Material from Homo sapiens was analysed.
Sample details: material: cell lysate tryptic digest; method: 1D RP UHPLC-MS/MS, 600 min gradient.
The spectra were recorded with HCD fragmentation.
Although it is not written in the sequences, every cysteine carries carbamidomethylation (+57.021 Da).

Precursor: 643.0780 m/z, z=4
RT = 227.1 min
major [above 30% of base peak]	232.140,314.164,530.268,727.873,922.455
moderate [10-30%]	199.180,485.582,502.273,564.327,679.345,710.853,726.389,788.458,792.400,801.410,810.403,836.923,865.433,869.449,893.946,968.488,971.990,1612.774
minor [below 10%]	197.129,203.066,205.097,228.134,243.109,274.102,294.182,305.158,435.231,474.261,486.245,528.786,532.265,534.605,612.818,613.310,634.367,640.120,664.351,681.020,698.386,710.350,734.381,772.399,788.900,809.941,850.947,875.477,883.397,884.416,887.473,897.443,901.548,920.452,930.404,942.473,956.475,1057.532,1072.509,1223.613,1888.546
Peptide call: GRGSTAPVGGGAFPTIVEREPWDGR (confidence 0.90)
Molecular formula: C112H173N35O35 | Protein's organism: Homo sapiens
What each peak is: 197.129 (PV internal); 232.140 (y2); 243.109 (GGGA internal); 305.158 (b7-H2O 2+); 314.164 (b7 2+); 485.582 (y12 3+); 502.273 (a6); 530.268 (b6); 534.605 (y13 3+); 679.345 (y11 2+); 726.389 (b8); 727.873 (y12 2+); 792.400 (y13-H2O 2+); 801.410 (y13 2+); 836.923 (y14 2+); 865.433 (y15 2+); 893.946 (y16 2+); 897.443 (b11); 922.455 (y17 2+); 968.488 (b12); 971.990 (y18 2+)